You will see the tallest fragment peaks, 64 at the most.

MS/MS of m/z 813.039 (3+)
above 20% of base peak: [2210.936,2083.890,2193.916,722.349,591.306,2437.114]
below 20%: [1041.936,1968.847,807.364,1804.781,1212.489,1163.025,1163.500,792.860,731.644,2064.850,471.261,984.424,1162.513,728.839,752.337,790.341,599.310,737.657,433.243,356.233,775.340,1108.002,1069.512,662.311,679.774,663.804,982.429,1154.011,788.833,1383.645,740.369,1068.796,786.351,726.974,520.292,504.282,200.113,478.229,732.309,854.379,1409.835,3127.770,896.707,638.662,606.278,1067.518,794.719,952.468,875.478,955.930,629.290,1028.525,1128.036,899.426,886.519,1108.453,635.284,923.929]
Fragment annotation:
433.243	y4
504.282	y5
591.306	y6
722.349	y7
982.429	y9
1212.489	y11
788.833	y14++
1804.781	y16
984.424	y17++
1041.936	y18++
2210.936	y19
1162.513	y20++
775.340	y20+++
792.860	b13++
2064.850	y18-H2O
2193.916	y19-NH3
1154.011	y20-NH3++
662.311	b11-NH3++
807.364	precursor-NH3+++
1163.025	y20++ 13C
Assignment: ILQDYVEHQVDDEMMSAASQK
Conf.: very strong
Also possible: none
PTMs: none
Molecular formula: C102H161N27O38S2
Monoisotopic mass: 2436.0937 Da
Bonds covered: 13 of 20
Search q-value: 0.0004
Species: Mus musculus
Measured neutral mass: 2436.095 Da
Residues whose order the peaks leave open: V6-E7, H8-V10, A18-K21

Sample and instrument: Organism of origin: Mus musculus. Conditions of this sample: material: sperm from caudal epididymis; time: 8 weeks old; multiplexed genotypes: Tmem232 knockout and wild type. The digest was prepared with trypsin. Note that the instrument was timsTOF Pro. Where isotope peaks gave a fragment's charge, it was converted to its singly charged m/z.